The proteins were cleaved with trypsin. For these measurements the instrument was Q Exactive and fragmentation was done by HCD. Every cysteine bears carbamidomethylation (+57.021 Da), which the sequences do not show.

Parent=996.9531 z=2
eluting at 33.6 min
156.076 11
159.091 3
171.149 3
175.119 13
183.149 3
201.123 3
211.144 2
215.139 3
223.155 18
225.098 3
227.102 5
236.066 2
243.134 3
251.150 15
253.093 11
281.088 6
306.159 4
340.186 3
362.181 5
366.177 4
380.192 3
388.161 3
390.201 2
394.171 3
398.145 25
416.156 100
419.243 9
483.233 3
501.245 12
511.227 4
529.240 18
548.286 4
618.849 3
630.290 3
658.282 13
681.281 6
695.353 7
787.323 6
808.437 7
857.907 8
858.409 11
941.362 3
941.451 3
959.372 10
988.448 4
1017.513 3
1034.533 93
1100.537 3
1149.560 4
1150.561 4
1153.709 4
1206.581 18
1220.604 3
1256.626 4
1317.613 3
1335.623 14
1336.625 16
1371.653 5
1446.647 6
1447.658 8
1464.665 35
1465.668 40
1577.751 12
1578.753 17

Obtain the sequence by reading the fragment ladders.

The precursor ion (m/z 996.9531, charge 2+) has a neutral mass of 1991.892 Da.

For the y series, read from the C-terminus and start from water plus a proton (19.018):
y1 175.119: +156.101 = R
y2 306.159: +131.040 = M
y3 419.243: +113.084 = L/I
y4 548.286: +129.043 = E
y5 695.353: +147.067 = F
y6 808.437: +113.084 = L/I
y8 1034.533: +226.096 = a gap that may be E + P (this step gives no order)
y9 1149.560: +115.027 = D
y10 1206.581: +57.021 = G
y11 1335.623: +129.042 = E
y12 1464.665: +129.042 = E
y13 1577.751: +113.086 = L/I
Final y -> MH+: 415.15 = an unresolved gap

The b series goes from the N-terminus, and its starting value is a proton (1.007):
b(n) 416.156: +415.149 = an unresolved gap
b(n) 529.240: +113.084 = L/I
b(n) 658.282: +129.042 = E
b(n) 787.323: +129.041 = E
b(n) 959.372: +172.049 = a gap that may be D + G (this step gives no order)

So far the sequence reads [415.149]LEEGD[226.096]LFELMR, with masses in place of the unread parts. Leu and Ile weigh the same, so both are written L.

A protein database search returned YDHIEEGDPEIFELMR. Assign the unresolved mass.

The gap of 415.149 is YDH, calculated 415.149.
The gap of 226.096 is PE, calculated 226.095.
Calculated mass 1991.893 Da; observed 1991.892 Da.

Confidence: confident, 99%
Matched peaks:
416.156 b3
1034.533 y8
1465.668 y12+i
1464.665 y12
398.145 b3-H2O
529.240 b4
223.155 internal-HI-CO
1206.581 y10
1578.753 y13+i
1336.625 y11+i
251.150 internal-HI
1335.623 y11
175.119 y1
658.282 b5
1577.751 y13
501.245 a4
858.409 y14(2+)+i
253.093 internal-DH
959.372 b8
419.243 y3
857.907 y14(2+)
1447.658 y12-H2O+i
695.353 y5
808.437 y6
787.323 b6
1446.647 y12-H2O
227.102 internal-PE
362.181 internal-HIE-H2O
366.177 internal-DHI
988.448 precursor-NH3(2+)
1150.561 y9+i
1149.560 y9
306.159 y2
548.286 y4
511.227 b4-H2O
388.161 a3
340.186 internal-PEI
380.192 internal-HIE
1317.613 y11-H2O
243.134 internal-IE
215.139 internal-IE-CO
941.362 b8-H2O
630.290 a5
1017.513 y8-NH3
225.098 internal-DH-CO
390.201 internal-EIF